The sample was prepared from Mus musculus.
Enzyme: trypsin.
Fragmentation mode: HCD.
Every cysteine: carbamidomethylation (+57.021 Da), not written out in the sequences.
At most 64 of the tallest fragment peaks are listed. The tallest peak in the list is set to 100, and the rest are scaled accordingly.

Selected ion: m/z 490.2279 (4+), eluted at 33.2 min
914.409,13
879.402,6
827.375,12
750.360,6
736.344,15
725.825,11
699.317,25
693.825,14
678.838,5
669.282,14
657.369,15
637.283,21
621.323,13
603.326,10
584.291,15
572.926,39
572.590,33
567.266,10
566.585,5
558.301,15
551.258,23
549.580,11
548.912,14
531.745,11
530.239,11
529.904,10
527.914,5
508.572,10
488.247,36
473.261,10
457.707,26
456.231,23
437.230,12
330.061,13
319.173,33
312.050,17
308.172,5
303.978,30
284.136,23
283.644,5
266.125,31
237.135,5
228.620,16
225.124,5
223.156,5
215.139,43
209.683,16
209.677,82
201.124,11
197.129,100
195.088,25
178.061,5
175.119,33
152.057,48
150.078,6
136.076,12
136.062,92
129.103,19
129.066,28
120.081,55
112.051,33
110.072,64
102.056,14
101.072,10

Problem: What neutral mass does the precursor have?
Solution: Computed: 1956.882 Da. Method: (m/z − 1.00728) × 4.

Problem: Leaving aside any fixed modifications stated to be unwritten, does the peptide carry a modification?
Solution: Yes, the peptide has oxidation on M7.

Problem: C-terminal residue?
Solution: Arginine (R).

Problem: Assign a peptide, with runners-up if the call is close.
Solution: EIAGHIM[+15.9949]EFSQDQHGSR (confidence 99%)

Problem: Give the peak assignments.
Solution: y1 at 175.119, y3 at 319.173, y4 at 456.231, y4++ at 228.620, y5 at 584.291, y6 at 699.317, y7 at 827.375, y8 at 914.409, y8++ at 457.707, y11++ at 669.282, y12++ at 725.825, y13+++ at 529.904, y14+++ at 548.912, y15+++ at 572.590, y5-NH3 at 567.266, y5-H2O++ at 283.644, y5-NH3++ at 284.136, y11-CH4SO++ at 637.283, y12-CH4SO++ at 693.825, b2-H2O at 225.124, b6-H2O at 603.326, b7-H2O at 750.360, b8-H2O at 879.402, a1 at 102.056, a2 at 215.139, int AGH at 266.125, int GHI at 308.172, Q immonium at 101.072, H immonium at 110.072, F immonium at 120.081, y13+++ isotope at 530.239, y15+++ isotope at 572.926

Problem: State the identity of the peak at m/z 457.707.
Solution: The ion y8++ accounts for m/z 457.707: the last 8 residues (SQDQHGSR), charge 2+.

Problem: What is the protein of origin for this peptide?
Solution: Pumilio homolog 1 (Pum1, Q80U78), residues 849 to 865.

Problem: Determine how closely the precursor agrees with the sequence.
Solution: We calculate m/z 490.2260, so the error is +3.9 ppm.